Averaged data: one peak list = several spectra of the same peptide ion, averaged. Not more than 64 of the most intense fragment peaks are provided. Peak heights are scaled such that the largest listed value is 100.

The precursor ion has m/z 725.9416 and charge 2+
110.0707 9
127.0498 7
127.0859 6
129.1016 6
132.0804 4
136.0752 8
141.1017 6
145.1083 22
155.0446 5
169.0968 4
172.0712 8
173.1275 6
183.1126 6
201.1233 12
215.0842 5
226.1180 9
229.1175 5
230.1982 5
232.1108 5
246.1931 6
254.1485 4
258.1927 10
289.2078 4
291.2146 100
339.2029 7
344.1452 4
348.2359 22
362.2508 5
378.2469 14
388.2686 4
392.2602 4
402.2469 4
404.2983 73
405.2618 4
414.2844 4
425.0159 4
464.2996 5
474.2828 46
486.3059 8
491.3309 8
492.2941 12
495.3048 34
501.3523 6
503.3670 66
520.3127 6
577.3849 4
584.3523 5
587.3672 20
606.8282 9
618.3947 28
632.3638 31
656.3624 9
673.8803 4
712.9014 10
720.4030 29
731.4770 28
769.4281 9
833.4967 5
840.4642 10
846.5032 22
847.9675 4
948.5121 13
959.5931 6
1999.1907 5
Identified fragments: 291.2146 y1 +K(+144.10), 404.2983 y2 +L, 503.3670 y3 +V, 618.3947 y4 +D, 731.4770 y5 +L, 846.5032 y6 +D, 959.5931 y7 +I, 258.1927 b1 +(+144.10)-L, 405.2618 b2 +F, 492.2941 b3 +S, 720.4030 b5 +ID, 833.4967 b6 +L, 948.5121 b7 +D, 474.2828 b3-H2O, 587.3672 b4-H2O, 230.1982 a1, 464.2996 a3, 173.1275 int SI-CO, 183.1126 int SI-H2O, 201.1233 int SI, 229.1175 int ID, 344.1452 int DLD, 145.1083 whole tag
Proposed sequence: (+144.10)-LFSIDLDVLK(+144.10), probability 0.99
Mods: an iTRAQ 4-plex tag on the N-terminus and an iTRAQ 4-plex tag on K10
Source protein: Uncharacterized protein PF3D7_1225600 (PF3D7_1225600, Q8I5G1)
Protein positions: 528-537
Residues the ladder does not order: none

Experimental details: Species sampled: Plasmodium falciparum. Fragmented by HCD.